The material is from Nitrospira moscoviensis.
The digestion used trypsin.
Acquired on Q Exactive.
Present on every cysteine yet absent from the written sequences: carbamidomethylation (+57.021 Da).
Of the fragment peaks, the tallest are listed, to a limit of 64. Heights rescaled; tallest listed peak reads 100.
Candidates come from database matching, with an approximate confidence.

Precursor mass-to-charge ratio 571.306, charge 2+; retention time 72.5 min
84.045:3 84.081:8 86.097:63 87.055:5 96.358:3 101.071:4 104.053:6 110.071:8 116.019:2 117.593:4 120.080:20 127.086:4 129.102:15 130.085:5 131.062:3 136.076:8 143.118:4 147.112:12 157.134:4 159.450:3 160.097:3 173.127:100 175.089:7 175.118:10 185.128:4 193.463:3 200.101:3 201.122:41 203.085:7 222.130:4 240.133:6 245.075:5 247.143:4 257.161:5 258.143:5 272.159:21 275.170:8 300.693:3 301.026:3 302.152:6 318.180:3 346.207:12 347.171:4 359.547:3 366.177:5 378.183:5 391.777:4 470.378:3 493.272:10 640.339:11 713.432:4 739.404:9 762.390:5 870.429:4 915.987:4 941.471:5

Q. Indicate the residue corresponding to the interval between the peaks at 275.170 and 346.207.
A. The match is alanine (A): gap 71.037, residue mass 71.037.

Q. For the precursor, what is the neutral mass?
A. 1140.597 Da. Working: subtract the proton mass 1.00728 from the m/z, then multiply by 2.

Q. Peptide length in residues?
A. Residues: 10.

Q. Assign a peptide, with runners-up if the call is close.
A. SLAMVFFAQK
Confidence: near certain

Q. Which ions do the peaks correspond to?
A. imm Q-17 84.045, imm K-17 84.081, imm L/I 86.097, imm Q 101.071, imm M 104.053, imm F 120.080, y1-18 129.102, y1-17 130.085, y1 147.112, internal LA-28 157.134, a2 173.127, internal AM-28 175.089, internal LA 185.128, internal AQ 200.101, b2 201.122, internal AM 203.085, internal VF 247.143, y2-18 257.161, y2-17 258.143, b3 272.159, y2 275.170, internal AMV 302.152, y3 346.207, internal FAQ 347.171, internal FFA 366.177, internal MVF 378.183, y4 493.272, y5 640.339, y6 739.404, y8 941.471

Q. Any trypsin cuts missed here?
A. No missed sites.

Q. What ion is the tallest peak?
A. The peak at m/z 173.127 is a2: the first 2 residues (SL), charge 1+, minus CO.